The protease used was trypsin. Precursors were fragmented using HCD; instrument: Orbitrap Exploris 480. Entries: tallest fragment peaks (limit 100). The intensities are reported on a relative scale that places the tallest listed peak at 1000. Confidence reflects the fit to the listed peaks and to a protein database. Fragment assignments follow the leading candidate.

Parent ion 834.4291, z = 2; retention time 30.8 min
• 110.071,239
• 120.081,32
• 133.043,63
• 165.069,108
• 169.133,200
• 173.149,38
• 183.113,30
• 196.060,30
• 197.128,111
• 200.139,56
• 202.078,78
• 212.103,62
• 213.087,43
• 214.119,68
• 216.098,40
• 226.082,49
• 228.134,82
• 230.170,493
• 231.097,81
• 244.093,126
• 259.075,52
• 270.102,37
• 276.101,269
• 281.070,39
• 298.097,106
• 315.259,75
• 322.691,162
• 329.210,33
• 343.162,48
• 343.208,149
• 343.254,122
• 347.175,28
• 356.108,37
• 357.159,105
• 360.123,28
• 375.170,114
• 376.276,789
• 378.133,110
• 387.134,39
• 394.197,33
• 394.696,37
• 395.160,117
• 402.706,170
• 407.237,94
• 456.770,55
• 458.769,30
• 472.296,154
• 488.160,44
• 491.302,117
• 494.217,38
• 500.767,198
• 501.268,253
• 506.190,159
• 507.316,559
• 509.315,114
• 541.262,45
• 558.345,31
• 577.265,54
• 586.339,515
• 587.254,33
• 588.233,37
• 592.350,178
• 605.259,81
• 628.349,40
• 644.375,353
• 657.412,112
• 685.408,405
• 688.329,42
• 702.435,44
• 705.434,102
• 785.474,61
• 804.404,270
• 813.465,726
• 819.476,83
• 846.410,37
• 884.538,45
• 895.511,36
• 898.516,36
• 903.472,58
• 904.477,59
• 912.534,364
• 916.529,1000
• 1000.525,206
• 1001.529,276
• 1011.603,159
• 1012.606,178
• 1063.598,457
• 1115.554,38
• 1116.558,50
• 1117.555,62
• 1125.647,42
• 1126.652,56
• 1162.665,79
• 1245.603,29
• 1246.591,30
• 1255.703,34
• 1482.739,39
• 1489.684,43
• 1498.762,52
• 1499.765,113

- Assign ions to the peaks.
  y6 at 916.529; y1 at 376.276; whole tag at 230.170; y7 at 1063.598; y3 at 592.350; b4 at 506.190; y2 at 491.302; int. M[+15.9949]QV at 375.170; b3 at 378.133; y4 at 705.434; y5 at 819.476; b2 at 231.097; b5 at 605.259; y8 at 1162.665; a5 at 577.265; b5-CH4SO at 541.262; b2-H2O at 213.087; b6-CH4SO at 688.329; b5-NH3 at 588.233; y6-H2O at 898.516; b5-H2O at 587.254; Imm-F at 120.081; y6²⁺ at 458.769; b3-H2O at 360.123

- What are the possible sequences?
  TEM[+15.9949]QVFPNLTDK[+229.1629], probability 99%